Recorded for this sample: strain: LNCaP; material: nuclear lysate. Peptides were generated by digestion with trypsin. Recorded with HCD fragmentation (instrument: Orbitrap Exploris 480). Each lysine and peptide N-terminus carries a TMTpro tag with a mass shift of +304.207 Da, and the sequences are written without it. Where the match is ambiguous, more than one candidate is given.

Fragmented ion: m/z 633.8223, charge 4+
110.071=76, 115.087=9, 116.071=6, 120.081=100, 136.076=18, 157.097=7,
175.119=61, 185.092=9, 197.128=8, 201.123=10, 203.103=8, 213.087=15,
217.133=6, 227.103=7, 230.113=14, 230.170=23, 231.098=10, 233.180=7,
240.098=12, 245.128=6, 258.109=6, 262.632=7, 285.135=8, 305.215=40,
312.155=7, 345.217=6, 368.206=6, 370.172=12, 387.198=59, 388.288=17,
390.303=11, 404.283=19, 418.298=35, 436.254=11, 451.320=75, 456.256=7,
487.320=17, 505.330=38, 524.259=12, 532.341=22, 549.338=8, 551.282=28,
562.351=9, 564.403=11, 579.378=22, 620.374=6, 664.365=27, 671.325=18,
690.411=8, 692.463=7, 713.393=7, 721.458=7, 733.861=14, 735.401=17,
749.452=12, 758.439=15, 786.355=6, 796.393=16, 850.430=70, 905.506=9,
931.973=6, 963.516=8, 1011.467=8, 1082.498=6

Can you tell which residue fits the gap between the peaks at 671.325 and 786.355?
It works out to 115.030, which fits aspartate (D) (residue mass 115.027).

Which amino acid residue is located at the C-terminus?
R (arginine).

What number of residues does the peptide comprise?
19 residues.

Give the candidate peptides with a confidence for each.
LSPFMADIRDAPQDFHPDR (very high)

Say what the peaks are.
110.071 -> Imm-H; 120.081 -> Imm-F; 157.097 -> internal SP-CO; 175.119 -> y(1); 185.092 -> internal SP; 213.087 -> internal PD; 217.133 -> internal PF-CO; 245.128 -> internal PF; 262.632 -> y(4)++; 285.135 -> internal FH; 305.215 -> whole tag; 370.172 -> y(3)-NH3; 387.198 -> y(3); 390.303 -> a(1); 418.298 -> b(1); 456.256 -> internal ADIR; 487.320 -> b(2)-H2O; 505.330 -> b(2); 524.259 -> y(4); 671.325 -> y(5); 721.458 -> a(4); 733.861 -> y(12)++; 749.452 -> b(4); 786.355 -> y(6); 1011.467 -> y(8); 1082.498 -> y(9)

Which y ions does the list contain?
y1, y3, y4, y5, y6, y8, y9 and y12.